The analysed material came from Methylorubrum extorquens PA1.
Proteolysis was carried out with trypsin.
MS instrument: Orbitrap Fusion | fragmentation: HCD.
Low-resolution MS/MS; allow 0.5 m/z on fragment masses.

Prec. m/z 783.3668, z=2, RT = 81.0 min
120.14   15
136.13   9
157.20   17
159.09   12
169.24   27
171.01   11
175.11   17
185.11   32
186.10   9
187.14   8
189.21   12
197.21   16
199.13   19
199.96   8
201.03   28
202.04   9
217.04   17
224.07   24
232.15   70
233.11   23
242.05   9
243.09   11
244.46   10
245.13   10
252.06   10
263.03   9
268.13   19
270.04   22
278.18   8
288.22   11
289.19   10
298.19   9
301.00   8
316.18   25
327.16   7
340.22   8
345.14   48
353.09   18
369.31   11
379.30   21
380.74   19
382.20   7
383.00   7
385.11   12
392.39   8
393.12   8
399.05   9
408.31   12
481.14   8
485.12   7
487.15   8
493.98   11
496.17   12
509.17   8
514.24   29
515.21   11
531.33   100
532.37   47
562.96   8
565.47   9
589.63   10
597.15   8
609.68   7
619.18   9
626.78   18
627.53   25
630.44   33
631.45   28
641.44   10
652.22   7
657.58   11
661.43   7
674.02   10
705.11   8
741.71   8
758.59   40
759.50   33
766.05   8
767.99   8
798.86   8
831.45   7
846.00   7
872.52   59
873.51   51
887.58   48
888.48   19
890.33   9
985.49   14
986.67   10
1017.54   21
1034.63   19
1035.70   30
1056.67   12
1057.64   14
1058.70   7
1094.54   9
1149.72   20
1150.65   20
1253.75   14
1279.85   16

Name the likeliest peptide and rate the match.
ESAEDFEQVWLGR
Probability: 99%

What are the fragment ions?
* 175.11 = y1
* 232.15 = y2
* 345.14 = y3
* 531.33 = y4
* 630.44 = y5
* 758.59 = y6
* 887.58 = y7
* 1034.63 = y8
* 1149.72 = y9
* 217.04 = b2
* 288.22 = b3
* 1035.70 = b9
* 157.20 = y1-H2O
* 199.13 = b2-H2O
* 514.24 = b5-H2O
* 661.43 = b6-H2O
* 189.21 = a2
* 1017.54 = b9-H2O or y8-NH3
* 120.14 = immonium F
* 159.09 = immonium W
* 515.21 = b5-H2O iso1
* 888.48 = y7 iso1

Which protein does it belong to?
Antibiotic biosynthesis monooxygenase (BK022_06190, A0A1S1P6U2), residues 13 to 25.

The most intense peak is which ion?
The peak at m/z 531.33 comes from y4, that is, the last 4 residues (WLGR), charge 1+.

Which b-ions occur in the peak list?
b2, b3 and b9.